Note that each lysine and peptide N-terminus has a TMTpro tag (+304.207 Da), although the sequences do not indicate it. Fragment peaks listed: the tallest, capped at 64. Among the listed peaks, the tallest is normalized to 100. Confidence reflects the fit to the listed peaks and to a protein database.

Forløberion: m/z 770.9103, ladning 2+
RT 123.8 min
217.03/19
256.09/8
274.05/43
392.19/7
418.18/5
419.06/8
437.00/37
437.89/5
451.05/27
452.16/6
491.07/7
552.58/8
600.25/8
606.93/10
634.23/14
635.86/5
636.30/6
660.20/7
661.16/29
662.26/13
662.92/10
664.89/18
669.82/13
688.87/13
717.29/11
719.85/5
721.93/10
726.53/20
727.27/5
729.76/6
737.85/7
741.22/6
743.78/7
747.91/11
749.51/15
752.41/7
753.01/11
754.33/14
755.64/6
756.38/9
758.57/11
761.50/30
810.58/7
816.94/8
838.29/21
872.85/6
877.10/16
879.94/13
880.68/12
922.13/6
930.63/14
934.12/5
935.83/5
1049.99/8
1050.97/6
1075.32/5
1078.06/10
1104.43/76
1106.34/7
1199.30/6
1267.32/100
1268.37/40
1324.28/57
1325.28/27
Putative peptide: SVGISADGLYGPT [0.99]
Mods: only the fixed ones
Elemental formula: C62[13C]7H110N14[15N]2O23
Cleavages seen: 8 of 12
Organism: Bacillus phage
Order not fixed by the main ion series: G3-I4, S5-A6, G8-L9, P12-T13
Peaks accounted for:
217.03/19 = y2
256.09/8 = y3-H2O
274.05/43 = y3
392.19/7 = b1
418.18/5 = ?
419.06/8 = y4-H2O
437.00/37 = y4
437.89/5 = y4 isotope
451.05/27 = ?
452.16/6 = ?
491.07/7 = b2
552.58/8 = ?
600.25/8 = ?
606.93/10 = y6
634.23/14 = ?
635.86/5 = ?
636.30/6 = ?
660.20/7 = ?
661.16/29 = b4
662.26/13 = b4 isotope
662.92/10 = ?
664.89/18 = ?
669.82/13 = ?
688.87/13 = ?
717.29/11 = ?
719.85/5 = ?
721.93/10 = y7
726.53/20 = ?
727.27/5 = ?
729.76/6 = ?
737.85/7 = ?
741.22/6 = ?
743.78/7 = ?
747.91/11 = ?
749.51/15 = ?
752.41/7 = ?
753.01/11 = ?
754.33/14 = ?
755.64/6 = ?
756.38/9 = ?
758.57/11 = ?
761.50/30 = prec-H2O++
810.58/7 = ?
816.94/8 = ?
838.29/21 = ?
872.85/6 = ?
877.10/16 = ?
879.94/13 = ?
880.68/12 = ?
922.13/6 = ?
930.63/14 = ?
934.12/5 = ?
935.83/5 = ?
1049.99/8 = ?
1050.97/6 = ?
1075.32/5 = ?
1078.06/10 = ?
1104.43/76 = b9
1106.34/7 = ?
1199.30/6 = ?
1267.32/100 = b10
1268.37/40 = b10 isotope
1324.28/57 = b11
1325.28/27 = b11 isotope

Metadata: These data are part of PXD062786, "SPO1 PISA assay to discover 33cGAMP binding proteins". The sample originates from Bacillus phage SPO1. Sample details: material: phage-infected cell lysate; extract: soluble protein after heat treatment (PISA); multiplexed conditions: buffer control, 3′3′-cGAMP 200 µM, 3′3′-cGG 200 µM; heat gradient 48–58 °C. The digesting enzyme was trypsin. The fragmentation method was CID, and the measurements were made on Orbitrap Eclipse. MS2 resolution: low (0.5 m/z tolerance).